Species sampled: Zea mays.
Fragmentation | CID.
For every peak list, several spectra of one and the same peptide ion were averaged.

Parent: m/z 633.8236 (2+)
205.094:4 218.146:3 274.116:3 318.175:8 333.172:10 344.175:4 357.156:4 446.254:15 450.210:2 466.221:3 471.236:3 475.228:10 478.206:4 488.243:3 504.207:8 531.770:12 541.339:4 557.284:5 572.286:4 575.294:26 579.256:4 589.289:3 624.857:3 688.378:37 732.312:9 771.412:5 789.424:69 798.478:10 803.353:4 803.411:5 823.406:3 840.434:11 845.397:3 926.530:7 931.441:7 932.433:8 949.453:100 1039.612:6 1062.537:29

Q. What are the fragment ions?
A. 218.146 -> y2 +AK | 333.172 -> y3 +D | 446.254 -> y4 +L | 575.294 -> y5 +E | 688.378 -> y6 +L | 789.424 -> y7 +T | 949.453 -> y8 +C[Carbamidomethyl] | 475.228 -> y8²⁺ | 1062.537 -> y9 +I | 531.770 -> y9²⁺ | 205.094 -> b2 +GF | 318.175 -> b3 +I | 478.206 -> b4 +C[Carbamidomethyl] | 579.256 -> b5 +T | 557.284 -> y5-H2O | 771.412 -> y7-H2O | 931.441 -> y8-H2O | 932.433 -> y8-NH3 | 466.221 -> y8-H2O²⁺ | 803.353 -> b7-H2O | 450.210 -> a4 | 274.116 -> internal IC[Carbamidomethyl] | 344.175 -> internal TLE | 471.236 -> internal LELD | 488.243 -> internal IC[Carbamidomethyl]TL | 504.207 -> internal C[Carbamidomethyl]TLE

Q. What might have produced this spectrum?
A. GFIC[Carbamidomethyl]TLELDAK [near certain]

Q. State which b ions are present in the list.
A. b2, b3, b4 and b5.

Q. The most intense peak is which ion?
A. m/z 949.453 is identified as y8, representing the last 8 residues (CTLELDAK), charge 1+.

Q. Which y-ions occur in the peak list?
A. y2, y3, y4, y5, y6, y7, y8 and y9.